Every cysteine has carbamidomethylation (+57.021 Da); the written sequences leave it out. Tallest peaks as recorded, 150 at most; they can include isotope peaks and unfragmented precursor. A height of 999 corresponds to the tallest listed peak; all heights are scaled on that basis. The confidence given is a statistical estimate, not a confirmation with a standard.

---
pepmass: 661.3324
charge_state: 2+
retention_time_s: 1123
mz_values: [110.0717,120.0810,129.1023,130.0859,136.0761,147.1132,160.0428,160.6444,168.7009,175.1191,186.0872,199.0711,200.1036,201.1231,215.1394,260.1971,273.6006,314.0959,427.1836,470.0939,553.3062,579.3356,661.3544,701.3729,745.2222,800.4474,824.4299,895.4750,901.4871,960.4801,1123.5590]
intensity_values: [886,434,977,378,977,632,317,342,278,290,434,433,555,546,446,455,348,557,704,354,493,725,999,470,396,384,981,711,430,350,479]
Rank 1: TN[Ammonia-loss]DLASGTPHVAR
Assignment confidence: fair
Ions assigned: {"175.12": "y1", "579.34": "y5", "824.43": "y8", "895.48": "y9", "199.07": "b2", "314.10": "b3", "427.18": "b4", "110.07": "imm H"}

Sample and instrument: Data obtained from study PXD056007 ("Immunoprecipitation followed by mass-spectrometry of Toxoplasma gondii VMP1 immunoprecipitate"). Taxonomy: Toxoplasma gondii RH. Experimental condition: strain: RH TIR1; material: tachyzoites grown in human foreskin fibroblasts; genotype: parental (RHTIR1); treatment: no auxin (IAA); time: 48 h post-infection; extract: anti-HA immunoprecipitate. Protease: trypsin. Measured on Q Exactive HF (HCD).